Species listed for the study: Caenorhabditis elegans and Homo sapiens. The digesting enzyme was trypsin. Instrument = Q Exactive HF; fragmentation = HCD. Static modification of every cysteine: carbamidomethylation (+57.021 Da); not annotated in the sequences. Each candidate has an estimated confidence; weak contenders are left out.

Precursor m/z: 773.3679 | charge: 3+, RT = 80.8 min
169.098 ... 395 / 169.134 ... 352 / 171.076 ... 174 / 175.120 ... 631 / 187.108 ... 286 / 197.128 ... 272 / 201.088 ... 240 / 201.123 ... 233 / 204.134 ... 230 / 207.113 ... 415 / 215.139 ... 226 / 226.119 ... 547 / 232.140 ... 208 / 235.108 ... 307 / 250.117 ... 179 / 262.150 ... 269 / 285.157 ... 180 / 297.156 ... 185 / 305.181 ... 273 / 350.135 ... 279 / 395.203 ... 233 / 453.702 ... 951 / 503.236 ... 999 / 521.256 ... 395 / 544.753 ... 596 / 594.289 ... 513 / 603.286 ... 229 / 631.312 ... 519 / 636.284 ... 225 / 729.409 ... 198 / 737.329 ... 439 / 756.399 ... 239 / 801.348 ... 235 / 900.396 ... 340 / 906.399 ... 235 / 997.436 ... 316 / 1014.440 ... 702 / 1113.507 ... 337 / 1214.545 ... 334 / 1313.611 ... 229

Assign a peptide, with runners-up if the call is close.
VPQAIEDHDVTVNYTDSETGK
P(correct): 0.99
Not ruled out: none close

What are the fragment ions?
169.134,a_2
187.108,y_2-NH3
197.128,b_2
201.123,int. VT
204.134,y_2
226.119,int. PQ
297.156,int. PQA
305.181,y_3
503.236,b_9++
521.256,y_5
594.289,b_11-H2O++
603.286,b_11++
636.284,y_6
737.329,y_7
900.396,y_8
997.436,y_18++
1014.440,y_9
1113.507,y_10
1214.545,y_11
1313.611,y_12

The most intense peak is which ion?
Peak at m/z 503.236, assigned b_9++: the first 9 residues (VPQAIEDHD), charge 2+.